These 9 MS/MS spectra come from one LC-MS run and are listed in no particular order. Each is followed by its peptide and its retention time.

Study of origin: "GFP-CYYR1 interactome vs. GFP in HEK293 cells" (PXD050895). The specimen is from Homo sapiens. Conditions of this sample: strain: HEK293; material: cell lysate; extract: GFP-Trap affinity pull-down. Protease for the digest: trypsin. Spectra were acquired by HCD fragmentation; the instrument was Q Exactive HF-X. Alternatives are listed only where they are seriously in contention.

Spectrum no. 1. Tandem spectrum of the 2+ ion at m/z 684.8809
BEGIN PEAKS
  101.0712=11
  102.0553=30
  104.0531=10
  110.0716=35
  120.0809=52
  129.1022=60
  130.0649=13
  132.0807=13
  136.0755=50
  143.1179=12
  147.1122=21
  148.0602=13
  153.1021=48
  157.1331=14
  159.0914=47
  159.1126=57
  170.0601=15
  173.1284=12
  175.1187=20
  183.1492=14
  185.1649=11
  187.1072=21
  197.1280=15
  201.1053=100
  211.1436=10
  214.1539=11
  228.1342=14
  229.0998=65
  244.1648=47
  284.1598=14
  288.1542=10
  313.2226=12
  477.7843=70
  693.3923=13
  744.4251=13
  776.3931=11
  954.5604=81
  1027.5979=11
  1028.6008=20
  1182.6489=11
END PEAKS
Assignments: [(147.1122, "y1"), (244.1648, "y2"), (744.4251, "y7"), (954.5604, "y9"), (477.7843, "y9++"), (1182.6489, "y11"), (187.1072, "b2"), (284.1598, "b3"), (129.1022, "y1-H2O"), (159.1126, "a2"), (104.0531, "imm(M)")]
Sequence: SVPMPLSNISVPK
P(correct): 99%
Recorded at 67.3 min

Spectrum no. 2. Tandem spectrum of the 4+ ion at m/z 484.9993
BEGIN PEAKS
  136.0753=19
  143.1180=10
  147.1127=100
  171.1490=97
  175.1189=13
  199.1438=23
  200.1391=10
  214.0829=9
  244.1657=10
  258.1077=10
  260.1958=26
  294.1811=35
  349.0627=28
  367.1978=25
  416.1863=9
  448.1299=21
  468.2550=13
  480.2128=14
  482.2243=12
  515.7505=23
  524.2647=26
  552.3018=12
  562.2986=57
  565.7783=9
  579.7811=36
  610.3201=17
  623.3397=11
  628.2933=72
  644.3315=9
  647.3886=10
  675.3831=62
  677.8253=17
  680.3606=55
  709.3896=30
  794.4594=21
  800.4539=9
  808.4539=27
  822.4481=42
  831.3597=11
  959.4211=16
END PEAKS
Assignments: [(147.1127, "y1"), (260.1958, "y2"), (552.3018, "y4"), (623.3397, "y5"), (680.3606, "y6"), (200.1391, "b2"), (515.7505, "b9++"), (579.7811, "b10++"), (258.1077, "int(GAE)"), (136.0753, "imm(Y)")]
Sequence: KAPGFEREDQVGAEYLK
P(correct): 99%
Recorded at 40.3 min

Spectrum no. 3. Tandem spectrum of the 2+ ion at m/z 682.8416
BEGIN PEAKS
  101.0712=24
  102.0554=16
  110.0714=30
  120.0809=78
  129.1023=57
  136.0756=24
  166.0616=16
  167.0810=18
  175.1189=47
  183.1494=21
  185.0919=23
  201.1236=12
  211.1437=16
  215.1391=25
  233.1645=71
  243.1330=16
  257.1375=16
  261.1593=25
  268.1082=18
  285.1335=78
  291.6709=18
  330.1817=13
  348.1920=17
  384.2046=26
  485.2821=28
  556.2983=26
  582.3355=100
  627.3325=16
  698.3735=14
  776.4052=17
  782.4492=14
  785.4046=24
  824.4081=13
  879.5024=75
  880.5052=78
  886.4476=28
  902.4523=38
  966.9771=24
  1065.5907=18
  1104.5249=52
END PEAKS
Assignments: [(175.1189, "y1"), (556.2983, "y4"), (627.3325, "y5"), (698.3735, "y6"), (785.4046, "y7"), (886.4476, "y8"), (1104.5249, "y10"), (261.1593, "b2"), (348.1920, "b3"), (384.2046, "y7-H2O++"), (330.1817, "b3-H2O"), (233.1645, "a2"), (110.0714, "imm(H)"), (120.0809, "imm(F)")]
Sequence: FISMTSAAPHFR
P(correct): 99%
Recorded at 50.0 min

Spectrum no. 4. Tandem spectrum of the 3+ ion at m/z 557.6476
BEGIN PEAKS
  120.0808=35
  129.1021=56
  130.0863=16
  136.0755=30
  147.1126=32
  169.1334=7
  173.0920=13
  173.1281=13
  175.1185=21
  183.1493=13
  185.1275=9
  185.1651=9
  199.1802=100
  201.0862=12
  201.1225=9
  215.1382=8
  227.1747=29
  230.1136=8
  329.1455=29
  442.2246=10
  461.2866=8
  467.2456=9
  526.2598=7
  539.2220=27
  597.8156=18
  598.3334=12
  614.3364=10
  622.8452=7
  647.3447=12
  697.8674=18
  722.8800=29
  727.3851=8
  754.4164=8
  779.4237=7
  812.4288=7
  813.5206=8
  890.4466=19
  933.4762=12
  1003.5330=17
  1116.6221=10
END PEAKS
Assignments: [(147.1126, "y1"), (461.2866, "y3"), (727.3851, "y5"), (890.4466, "y6"), (1003.5330, "y7"), (1116.6221, "y8"), (622.8452, "y9++"), (722.8800, "y11++"), (779.4237, "y12++"), (227.1747, "b2"), (129.1021, "y1-H2O"), (130.0863, "y1-NH3"), (199.1802, "a2"), (173.0920, "int(AE-CO)"), (185.1275, "int(IA)"), (201.0862, "int(AE)"), (329.1455, "int(AEQ)"), (136.0755, "imm(Y)")]
Sequence: LIAEQLLYEHWKK
P(correct): 99%
Recorded at 56.9 min

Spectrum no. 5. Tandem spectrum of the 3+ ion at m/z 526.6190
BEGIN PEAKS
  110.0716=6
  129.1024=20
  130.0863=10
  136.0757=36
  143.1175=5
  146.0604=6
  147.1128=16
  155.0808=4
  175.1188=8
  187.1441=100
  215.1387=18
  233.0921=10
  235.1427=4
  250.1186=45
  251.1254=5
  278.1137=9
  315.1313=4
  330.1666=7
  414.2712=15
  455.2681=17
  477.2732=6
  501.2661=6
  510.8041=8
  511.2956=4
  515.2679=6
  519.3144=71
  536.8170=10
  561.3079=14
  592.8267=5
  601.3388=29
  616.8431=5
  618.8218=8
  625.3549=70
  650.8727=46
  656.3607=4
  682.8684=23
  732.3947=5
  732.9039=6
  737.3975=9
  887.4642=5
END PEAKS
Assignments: [(147.1128, "y1"), (414.2712, "y4"), (536.8170, "y9++"), (601.3388, "y10++"), (650.8727, "y11++"), (278.1137, "b2"), (501.2661, "b8++"), (129.1024, "y1-H2O"), (130.0863, "y1-NH3"), (592.8267, "y10-NH3++"), (250.1186, "a2"), (136.0757, "imm(Y)")]
Sequence: NYVENRPKYPGIK
P(correct): 99%
Recorded at 28.2 min

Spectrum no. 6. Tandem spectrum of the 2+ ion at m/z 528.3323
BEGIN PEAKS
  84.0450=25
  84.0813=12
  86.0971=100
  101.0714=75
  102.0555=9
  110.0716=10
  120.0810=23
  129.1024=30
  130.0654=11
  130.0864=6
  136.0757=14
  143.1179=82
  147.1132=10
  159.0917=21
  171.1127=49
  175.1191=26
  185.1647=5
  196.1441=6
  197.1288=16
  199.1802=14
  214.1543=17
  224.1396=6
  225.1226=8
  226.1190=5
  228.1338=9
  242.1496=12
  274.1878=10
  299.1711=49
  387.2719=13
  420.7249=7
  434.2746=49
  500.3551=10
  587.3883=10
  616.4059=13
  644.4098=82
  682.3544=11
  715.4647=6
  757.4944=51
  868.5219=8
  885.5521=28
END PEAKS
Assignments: [(175.1191, "y1"), (274.1878, "y2"), (387.2719, "y3"), (500.3551, "y4"), (587.3883, "y5"), (644.4098, "y6"), (757.4944, "y7"), (885.5521, "y8"), (171.1127, "b2"), (299.1711, "b3"), (868.5219, "y8-NH3"), (434.2746, "y8-H2O++"), (143.1179, "a2"), (214.1543, "int(QL-CO)"), (228.1338, "int(VQ)"), (242.1496, "int(QL)"), (84.0450, "imm(Q-NH3)"), (86.0971, "imm(L/I)"), (101.0714, "imm(Q)")]
Sequence: AVQLGSLLVR
P(correct): 99%
Recorded at 63.5 min

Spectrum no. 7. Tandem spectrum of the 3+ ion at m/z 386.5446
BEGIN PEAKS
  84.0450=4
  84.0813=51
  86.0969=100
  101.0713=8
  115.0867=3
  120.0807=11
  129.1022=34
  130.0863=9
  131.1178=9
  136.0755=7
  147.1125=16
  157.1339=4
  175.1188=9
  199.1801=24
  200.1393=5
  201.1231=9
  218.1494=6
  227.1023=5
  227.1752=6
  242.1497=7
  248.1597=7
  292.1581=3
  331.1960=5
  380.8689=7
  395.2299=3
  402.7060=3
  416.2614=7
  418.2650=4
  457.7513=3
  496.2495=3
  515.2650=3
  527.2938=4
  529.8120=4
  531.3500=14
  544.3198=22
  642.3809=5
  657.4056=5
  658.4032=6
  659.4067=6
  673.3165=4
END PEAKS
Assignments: [(147.1125, "y1"), (248.1597, "y2"), (395.2299, "y3"), (673.3165, "y5"), (457.7513, "y7++"), (515.2650, "y8++"), (129.1022, "y1-H2O"), (130.0863, "y1-NH3"), (227.1023, "b2-NH3"), (292.1581, "b5-NH3++"), (380.8689, "p-NH3+++"), (84.0813, "imm(K-NH3)"), (86.0969, "imm(L/I)"), (120.0807, "imm(F)"), (136.0755, "imm(Y)")]
Sequence: KDLKDYFTK
P(correct): 99%
Recorded at 35.4 min

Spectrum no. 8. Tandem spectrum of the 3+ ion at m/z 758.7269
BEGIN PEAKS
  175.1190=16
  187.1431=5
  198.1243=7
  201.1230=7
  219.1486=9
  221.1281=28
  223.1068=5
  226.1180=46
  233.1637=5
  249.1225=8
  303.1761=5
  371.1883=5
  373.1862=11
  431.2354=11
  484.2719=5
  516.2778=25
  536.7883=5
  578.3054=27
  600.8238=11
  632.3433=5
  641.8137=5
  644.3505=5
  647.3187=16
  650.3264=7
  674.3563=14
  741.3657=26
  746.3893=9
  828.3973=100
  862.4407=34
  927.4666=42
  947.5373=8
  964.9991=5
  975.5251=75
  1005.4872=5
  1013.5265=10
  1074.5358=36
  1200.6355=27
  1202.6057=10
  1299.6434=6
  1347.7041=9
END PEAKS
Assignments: [(175.1190, "y1"), (303.1761, "y2"), (431.2354, "y3"), (578.3054, "y4"), (741.3657, "y5"), (371.1883, "y5++"), (828.3973, "y6"), (927.4666, "y7"), (1074.5358, "y8"), (1299.6434, "y10"), (650.3264, "y10++"), (1013.5265, "y16++"), (249.1225, "b2"), (862.4407, "b7"), (975.5251, "b8"), (536.7883, "b9++"), (1200.6355, "b10"), (600.8238, "b10++"), (1347.7041, "b11"), (674.3563, "b11++"), (641.8137, "y10-NH3++"), (221.1281, "a2"), (198.1243, "int(PQ-CO)"), (226.1180, "int(PQ)"), (373.1862, "int(PQF)")]
Sequence: TFNLRTELPQFVSYFQQR
P(correct): 99%
Recorded at 84.8 min

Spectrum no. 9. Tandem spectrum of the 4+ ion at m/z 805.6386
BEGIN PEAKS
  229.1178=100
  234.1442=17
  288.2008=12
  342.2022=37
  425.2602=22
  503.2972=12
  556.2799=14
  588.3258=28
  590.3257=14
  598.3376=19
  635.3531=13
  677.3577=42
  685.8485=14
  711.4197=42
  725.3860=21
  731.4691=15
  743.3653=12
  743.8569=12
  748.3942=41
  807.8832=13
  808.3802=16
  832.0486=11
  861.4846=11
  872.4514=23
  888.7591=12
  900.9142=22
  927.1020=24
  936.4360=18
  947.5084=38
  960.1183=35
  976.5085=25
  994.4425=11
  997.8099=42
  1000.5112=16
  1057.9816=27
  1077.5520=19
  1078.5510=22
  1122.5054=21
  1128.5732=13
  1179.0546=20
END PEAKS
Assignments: [(288.2008, "y2"), (425.2602, "y3"), (588.3258, "y4"), (725.3860, "y5"), (872.4514, "y6"), (1000.5112, "y7"), (1128.5732, "y8"), (685.8485, "y10++"), (743.3653, "y11++"), (807.8832, "y12++"), (900.9142, "y14++"), (936.4360, "y15++"), (1057.9816, "y18++"), (1122.5054, "y19++"), (1179.0546, "y20++"), (832.0486, "y21+++"), (888.7591, "y23+++"), (927.1020, "y24+++"), (960.1183, "y25+++"), (997.8099, "y26+++"), (229.1178, "b2"), (342.2022, "b3"), (556.2799, "y8-NH3++"), (808.3802, "y12++ isotope")]
Sequence: DILVDLGHLEGADAGEEDLEQQFHYHLR
P(correct): 99%
Probable co-eluting peptide: YHALLIPSCPGALTDLASSGSLAR/3 at m/z 805.09, with y5 503.2972, y6 590.3257, b5 598.3376, y7 677.3577, b6 711.4197, y8 748.3942, y9 861.4846, y10 976.5085, y11 1077.5520
Recorded at 81.6 min